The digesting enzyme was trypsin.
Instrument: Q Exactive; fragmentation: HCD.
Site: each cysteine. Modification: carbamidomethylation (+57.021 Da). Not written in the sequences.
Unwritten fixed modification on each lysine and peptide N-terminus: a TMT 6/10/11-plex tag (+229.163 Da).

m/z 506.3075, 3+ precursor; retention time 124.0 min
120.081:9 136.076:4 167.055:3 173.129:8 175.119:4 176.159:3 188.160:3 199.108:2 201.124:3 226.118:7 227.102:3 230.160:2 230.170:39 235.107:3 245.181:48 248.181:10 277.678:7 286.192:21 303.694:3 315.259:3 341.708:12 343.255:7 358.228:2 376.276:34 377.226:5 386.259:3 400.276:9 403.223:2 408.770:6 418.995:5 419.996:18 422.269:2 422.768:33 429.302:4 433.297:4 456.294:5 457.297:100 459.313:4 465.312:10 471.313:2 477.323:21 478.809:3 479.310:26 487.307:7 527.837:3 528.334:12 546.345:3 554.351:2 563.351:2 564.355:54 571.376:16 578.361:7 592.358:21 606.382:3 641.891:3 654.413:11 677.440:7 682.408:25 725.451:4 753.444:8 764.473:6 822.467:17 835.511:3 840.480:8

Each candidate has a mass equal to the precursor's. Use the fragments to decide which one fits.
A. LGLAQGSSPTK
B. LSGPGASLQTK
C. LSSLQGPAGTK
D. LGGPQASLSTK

D (LGGPQASLSTK). For the b and y ions, the match counts are 4 for A, 4 for B, 3 for C and 13 for D.

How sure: 99%
Peak identities:
173.129 SL-CO internal
201.124 SL internal
226.118 PQ internal
230.160 y2-H2O++
230.170 whole tag
315.259 a1
343.255 b1
376.276 y1
400.276 b2
429.302 a3
457.297 b3
459.313 y2-H2O
477.323 y2
546.345 y3-H2O
554.351 b4
564.355 y3
654.413 a5
677.440 y4
682.408 b5
725.451 a6
753.444 b6
764.473 y5
822.467 b7-H2O
835.511 y6
840.480 b7